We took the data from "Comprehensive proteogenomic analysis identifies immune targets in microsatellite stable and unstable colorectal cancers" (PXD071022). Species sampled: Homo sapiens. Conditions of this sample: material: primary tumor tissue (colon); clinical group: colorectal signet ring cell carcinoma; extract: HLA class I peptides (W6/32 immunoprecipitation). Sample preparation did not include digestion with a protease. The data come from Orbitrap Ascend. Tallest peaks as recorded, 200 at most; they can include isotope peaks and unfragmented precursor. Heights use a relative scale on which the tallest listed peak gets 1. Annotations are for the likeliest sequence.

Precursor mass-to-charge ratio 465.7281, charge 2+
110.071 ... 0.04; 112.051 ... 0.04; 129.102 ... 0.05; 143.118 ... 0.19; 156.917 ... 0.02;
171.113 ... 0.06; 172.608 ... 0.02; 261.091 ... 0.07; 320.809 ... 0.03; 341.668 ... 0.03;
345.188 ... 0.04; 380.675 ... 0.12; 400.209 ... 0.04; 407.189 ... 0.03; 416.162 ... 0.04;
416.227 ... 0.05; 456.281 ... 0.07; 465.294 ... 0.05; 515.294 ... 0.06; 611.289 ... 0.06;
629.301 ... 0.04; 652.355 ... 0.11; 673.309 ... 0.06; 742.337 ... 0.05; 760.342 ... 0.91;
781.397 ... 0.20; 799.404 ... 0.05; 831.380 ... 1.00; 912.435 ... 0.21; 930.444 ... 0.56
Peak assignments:
m/z 416.162: y3
m/z 673.309: y5
m/z 760.342: y6
m/z 380.675: y6^2+
m/z 831.380: y7
m/z 171.113: b2
m/z 515.294: b5
m/z 652.355: b6
m/z 781.397: b7
m/z 261.091: y2-H2O
m/z 742.337: y6-H2O
m/z 407.189: y7-H2O^2+
m/z 143.118: a2
m/z 930.444: p
m/z 345.188: int(STR)
m/z 416.227: int(ASTR)
m/z 110.071: imm. H
Best candidate: VASTRHEM
Estimated confidence: high
Modified residues: none
Chemical formula: C37H63N13O13S
Precursor error: +2.9 ppm
Cleavages seen: 6 of 7
Species: Homo sapiens